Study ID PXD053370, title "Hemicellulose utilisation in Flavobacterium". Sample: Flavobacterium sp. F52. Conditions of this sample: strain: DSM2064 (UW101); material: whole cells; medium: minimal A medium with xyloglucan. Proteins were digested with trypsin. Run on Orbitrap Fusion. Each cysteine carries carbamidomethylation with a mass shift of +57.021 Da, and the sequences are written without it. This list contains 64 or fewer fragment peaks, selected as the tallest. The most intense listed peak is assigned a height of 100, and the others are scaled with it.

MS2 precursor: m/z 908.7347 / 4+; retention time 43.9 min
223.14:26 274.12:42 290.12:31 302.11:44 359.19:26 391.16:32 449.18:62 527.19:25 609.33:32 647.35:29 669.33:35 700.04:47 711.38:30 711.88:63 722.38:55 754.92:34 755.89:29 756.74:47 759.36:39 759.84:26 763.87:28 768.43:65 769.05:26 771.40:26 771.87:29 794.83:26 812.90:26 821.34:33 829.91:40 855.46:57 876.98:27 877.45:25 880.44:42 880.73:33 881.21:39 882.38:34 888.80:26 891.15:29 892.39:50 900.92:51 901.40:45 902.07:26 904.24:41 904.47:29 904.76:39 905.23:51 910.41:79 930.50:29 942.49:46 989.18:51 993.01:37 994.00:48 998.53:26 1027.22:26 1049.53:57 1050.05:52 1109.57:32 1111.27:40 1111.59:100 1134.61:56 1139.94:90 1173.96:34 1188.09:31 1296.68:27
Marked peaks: [(669.33, "y5"), (771.40, "y12++"), (942.49, "y15++"), (993.01, "y16++"), (1049.53, "y17++"), (700.04, "y17+++"), (1134.61, "y19++"), (756.74, "y19+++"), (1139.94, "y31+++"), (359.19, "b4"), (647.35, "b13++"), (711.38, "b15++"), (904.24, "precursor-H2O++++"), (904.47, "precursor-NH3++++")]
Peptide: ITSGPVLDKPGDLAGLLTNLDERDVLFIDEIHR
ID confidence: 90%
Modified residues: none
Precursor mass error: -4.4 ppm
Intensity explained: 23%
From protein: Holliday junction branch migration complex subunit RuvB (ruvB, A0A444VUT5)
Residues: 85-117
Measured neutral mass: 3630.910 Da